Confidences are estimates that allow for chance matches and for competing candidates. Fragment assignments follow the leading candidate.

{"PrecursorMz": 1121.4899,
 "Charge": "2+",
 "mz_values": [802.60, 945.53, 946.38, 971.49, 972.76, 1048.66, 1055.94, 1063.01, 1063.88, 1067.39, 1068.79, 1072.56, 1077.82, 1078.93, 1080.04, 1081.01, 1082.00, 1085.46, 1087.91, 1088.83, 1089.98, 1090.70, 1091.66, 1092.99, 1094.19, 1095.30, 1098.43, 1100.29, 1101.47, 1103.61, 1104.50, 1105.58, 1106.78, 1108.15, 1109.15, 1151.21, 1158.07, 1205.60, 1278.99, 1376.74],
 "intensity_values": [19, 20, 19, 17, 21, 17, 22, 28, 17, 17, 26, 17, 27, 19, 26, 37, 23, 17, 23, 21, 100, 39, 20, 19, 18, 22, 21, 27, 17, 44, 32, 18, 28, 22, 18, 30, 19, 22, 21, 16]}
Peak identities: y7 = 802.60
First choice: M[Oxidation]TGSEHNDEFYIDEIGNVR - 0.60
Neutral mass: 2240.965 Da

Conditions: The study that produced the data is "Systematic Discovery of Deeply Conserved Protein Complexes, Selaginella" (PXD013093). This one is from Selaginella moellendorffii. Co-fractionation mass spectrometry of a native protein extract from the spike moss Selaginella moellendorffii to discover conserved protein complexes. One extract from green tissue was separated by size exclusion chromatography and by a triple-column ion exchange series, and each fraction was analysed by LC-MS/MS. The sample: run type: fraction series; material: green tissue; extract: native protein extract, size exclusion chromatography; fraction: SEC fraction 20. Proteins were digested with trypsin. MS/MS acquired on Orbitrap Fusion Lumos. Expect fragment mass errors of up to 0.5 m/z.